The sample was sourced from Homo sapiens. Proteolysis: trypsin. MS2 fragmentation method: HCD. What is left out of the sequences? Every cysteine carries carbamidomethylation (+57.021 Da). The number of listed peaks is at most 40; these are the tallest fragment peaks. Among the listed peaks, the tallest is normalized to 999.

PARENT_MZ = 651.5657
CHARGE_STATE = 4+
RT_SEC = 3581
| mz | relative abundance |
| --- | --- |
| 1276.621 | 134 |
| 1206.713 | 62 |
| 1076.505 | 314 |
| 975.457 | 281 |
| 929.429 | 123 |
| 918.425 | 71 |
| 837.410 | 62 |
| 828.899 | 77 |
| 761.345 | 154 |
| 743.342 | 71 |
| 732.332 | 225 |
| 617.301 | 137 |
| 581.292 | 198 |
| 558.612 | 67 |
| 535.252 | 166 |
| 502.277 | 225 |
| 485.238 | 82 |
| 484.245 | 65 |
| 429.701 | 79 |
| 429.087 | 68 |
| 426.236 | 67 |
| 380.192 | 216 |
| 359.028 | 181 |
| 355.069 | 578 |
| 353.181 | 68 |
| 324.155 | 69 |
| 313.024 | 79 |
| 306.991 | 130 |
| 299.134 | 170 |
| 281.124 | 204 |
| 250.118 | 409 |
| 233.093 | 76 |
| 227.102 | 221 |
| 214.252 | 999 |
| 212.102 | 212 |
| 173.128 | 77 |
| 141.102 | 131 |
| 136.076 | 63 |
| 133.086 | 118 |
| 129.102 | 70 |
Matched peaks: a2+ at 250.118, y10+ at 1076.505, y9+ at 975.457, y6+ at 732.332, y4+ at 502.277, internal PAPN at 380.192, internal PNS-H2O at 281.124, internal PNS at 299.134, b4+ at 535.252, b6+ at 761.345, y5+ at 617.301, y12+ at 1276.621, b8+ at 929.429, internal PNSVS at 485.238, b7++ at 429.701, y16-NH3++ at 828.899, y8+ at 918.425, b6-H2O+ at 743.342, y1-H2O+ at 129.102, internal PEP at 324.155, y16+++ at 558.612, immonium Y at 136.076, y16++ at 837.410
Putative peptide: NYKEPEPAPNSVSITGSVDDHFAK via the M+1 peak - 90%
Modifications: none; Chemical formula: C114H172N30O40; Monoisotopic mass: 2601.2347 Da; Intensity explained: 51%; Protein: Transcription cofactor vestigial-like protein 4 (VGLL4, Q14135); Precursor neutral mass: 2602.234 Da (M+1 peak); Order not shown by the fragments: N1-E4, P5-E6, P9-V12, S13-I14, S17-V18, H21-K24